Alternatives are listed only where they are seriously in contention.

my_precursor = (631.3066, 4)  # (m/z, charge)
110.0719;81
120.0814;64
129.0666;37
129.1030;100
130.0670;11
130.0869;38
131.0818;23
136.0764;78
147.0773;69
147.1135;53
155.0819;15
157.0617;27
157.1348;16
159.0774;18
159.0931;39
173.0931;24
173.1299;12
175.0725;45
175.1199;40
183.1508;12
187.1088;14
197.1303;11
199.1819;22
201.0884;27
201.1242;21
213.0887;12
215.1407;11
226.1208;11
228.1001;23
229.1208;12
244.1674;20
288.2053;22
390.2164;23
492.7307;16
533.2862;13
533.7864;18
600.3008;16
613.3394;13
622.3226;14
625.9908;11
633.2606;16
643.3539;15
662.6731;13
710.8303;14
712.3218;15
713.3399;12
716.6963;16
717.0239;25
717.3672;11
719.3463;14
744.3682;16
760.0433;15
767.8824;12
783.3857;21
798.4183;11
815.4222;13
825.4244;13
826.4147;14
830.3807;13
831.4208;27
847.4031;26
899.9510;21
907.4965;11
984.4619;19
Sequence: SSAEYSVHKITSTFHQDVDGWK
Confidence: fairly high, 90%
Molecular formula: C112H164N30O37
Cleavages seen: 10 of 21
Source protein: Laminin subunit gamma-2 (LAMC2, Q13753)
Protein positions: 198-219
Neutral mass: 2521.197 Da
Order not shown by the fragments: A3-E4, Y5-V7, K9-I10, T11-F14, D17-D19, G20-W21
Fragment annotation: {"110.0719": "immonium H", "120.0814": "immonium F", "129.1030": "y1-18", "130.0869": "y1-17", "131.0818": "internal SA-28", "136.0764": "immonium Y", "147.0773": "a2", "147.1135": "y1", "157.0617": "b2-18", "159.0774": "internal SA", "159.0931": "immonium W", "173.0931": "internal AE-28", "175.0725": "b2", "187.1088": "internal SV", "197.1303": "internal IT-18", "201.0884": "internal AE", "215.1407": "internal IT", "228.1001": "b3-18", "390.2164": "y3", "492.7307": "y8(2+)", "600.3008": "y15(3+)", "710.8303": "y12(2+)", "716.6963": "y18(3+)", "719.3463": "y6", "783.3857": "y20(3+)", "830.3807": "y7-17", "831.4208": "y14(2+)", "847.4031": "y7", "899.9510": "y15(2+)", "984.4619": "y8"}

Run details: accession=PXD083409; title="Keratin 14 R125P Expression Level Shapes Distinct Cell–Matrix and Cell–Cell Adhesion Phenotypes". Taxon: Homo sapiens. Cells grown 72 h, crosslinked with DTBP, lysed in RIPA, cell bodies washed off, adhesion complexes scraped, acetone-precipitated, in-gel trypsin digested; nanoLC-MS/MS (UltiMate 3000, Q Exactive HF, 60 min gradient), Mascot/Scaffold spectral counting. Recorded for this sample: material: integrin adhesion complexes from keratinocytes; time: 72 h culture; extract: DTBP-crosslinked integrin adhesion complex isolation, in-gel trypsin digestion. Cleavage enzyme: trypsin. The peptides were measured on Q Exactive HF.